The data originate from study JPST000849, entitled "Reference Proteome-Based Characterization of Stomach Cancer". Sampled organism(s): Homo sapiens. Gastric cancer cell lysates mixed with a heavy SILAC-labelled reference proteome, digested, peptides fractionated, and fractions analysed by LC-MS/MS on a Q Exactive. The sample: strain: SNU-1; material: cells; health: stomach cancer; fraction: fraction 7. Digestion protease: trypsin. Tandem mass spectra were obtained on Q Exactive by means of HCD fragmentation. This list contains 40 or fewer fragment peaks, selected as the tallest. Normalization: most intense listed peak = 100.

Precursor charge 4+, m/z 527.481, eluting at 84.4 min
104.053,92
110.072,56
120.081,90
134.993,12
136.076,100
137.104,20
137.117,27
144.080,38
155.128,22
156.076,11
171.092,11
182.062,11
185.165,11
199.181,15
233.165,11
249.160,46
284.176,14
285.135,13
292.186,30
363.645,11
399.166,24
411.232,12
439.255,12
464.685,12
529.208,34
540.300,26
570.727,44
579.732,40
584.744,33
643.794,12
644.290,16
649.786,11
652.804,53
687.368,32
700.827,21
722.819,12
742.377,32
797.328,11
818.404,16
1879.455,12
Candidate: PSQM[Oxidation]EHAMETMMFTFHK[Label:13C(6)15N(2)] 98%
Chemical formula: C84[13C]6H135N21[15N]2O27S4 | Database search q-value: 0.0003 | Protein: Protein S100-A10 (S100A10, P60903) | Position in protein: 2-18 | Observed mass: 2105.895 Da | Stretches of unproven order: P1-H6
What each peak is: 155.13 [y1]; 292.19 [y2]; 439.26 [y3]; 540.30 [y4]; 687.37 [y5]; 818.40 [y6]; 363.65 [b6²⁺]; 797.33 [b7]; 399.17 [b7²⁺]; 464.69 [b8²⁺]; 529.21 [b9²⁺]; 579.73 [b10²⁺]; 137.12 [y1-H2O]; 570.73 [b10-H2O²⁺]; 285.14 [int. FH]; 104.05 [Imm-M]; 110.07 [Imm-H]; 120.08 [Imm-F]